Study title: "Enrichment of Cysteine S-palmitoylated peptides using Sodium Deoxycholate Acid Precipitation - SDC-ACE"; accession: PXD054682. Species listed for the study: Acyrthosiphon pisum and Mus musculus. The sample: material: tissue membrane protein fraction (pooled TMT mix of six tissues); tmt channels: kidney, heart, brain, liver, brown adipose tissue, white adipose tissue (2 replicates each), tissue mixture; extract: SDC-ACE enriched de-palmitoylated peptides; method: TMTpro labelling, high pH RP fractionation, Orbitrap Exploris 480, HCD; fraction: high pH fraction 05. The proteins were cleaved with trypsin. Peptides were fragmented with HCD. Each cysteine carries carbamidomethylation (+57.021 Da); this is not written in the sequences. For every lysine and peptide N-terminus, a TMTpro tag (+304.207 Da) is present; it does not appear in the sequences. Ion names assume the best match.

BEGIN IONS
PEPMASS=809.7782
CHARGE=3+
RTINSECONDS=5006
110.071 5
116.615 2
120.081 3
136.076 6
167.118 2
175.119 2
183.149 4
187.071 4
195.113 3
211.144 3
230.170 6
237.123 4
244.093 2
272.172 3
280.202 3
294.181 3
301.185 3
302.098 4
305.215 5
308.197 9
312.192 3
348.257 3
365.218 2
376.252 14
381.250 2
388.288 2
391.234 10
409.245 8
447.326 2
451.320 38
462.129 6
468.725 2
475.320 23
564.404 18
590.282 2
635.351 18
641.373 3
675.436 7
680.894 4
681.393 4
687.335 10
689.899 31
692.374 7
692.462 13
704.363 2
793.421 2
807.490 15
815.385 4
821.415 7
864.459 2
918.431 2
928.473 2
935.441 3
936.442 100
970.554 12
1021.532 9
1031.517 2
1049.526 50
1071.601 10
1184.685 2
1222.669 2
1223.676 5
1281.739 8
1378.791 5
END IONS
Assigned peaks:
- 936.442: b_6
- 1049.526: b_7
- 451.320: y_1
- 689.899: y_9²⁺
- 475.320: b_2
- 564.404: y_2
- 635.351: b_3
- 807.490: y_4
- 376.252: b_1
- 692.462: y_3
- 970.554: y_5
- 1071.601: y_6
- 687.335: int. PPLTYD
- 1021.532: a_7
- 308.197: int. LPP
- 409.245: int. PPLT
- 1281.739: y_8
- 692.374: b_4
- 675.436: y_3-NH3
- 821.415: b_5
- 136.076: immonium Y
- 462.129: int. CGED
- 1378.791: y_9
- 305.215: tag ion
- 183.149: int. LP-CO
- 302.098: int. GED
- 187.071: int. GE
- 681.393: y_9-H2O²⁺ M+1
- 680.894: y_9-H2O²⁺
- 211.144: int. LP
- 641.373: y_8²⁺
- 294.181: int. PLT-H2O
- 195.113: int. PP
- 312.192: int. PLT
- 348.257: a_1
- 1031.517: b_7-H2O
- 1184.685: y_7
- 918.431: b_6-H2O
- 590.282: int. PLTYD
- 167.118: int. PP-CO
- 244.093: int. DQ
- 793.421: a_5
- 447.326: a_2
Call: AVCGEDLPPLTYDQLK
Reliability: 0.99
Next best: nothing close
Modifications: only the fixed ones | Error: +4.7 ppm | Intensity explained: 88% | Bonds covered: 15 of 15 | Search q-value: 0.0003 | From protein: Lanosterol 14-alpha demethylase (Cyp51a1, Q8K0C4) | Residues: 343-358 | Protein's organism: Mus musculus | Precursor neutral mass: 2426.313 Da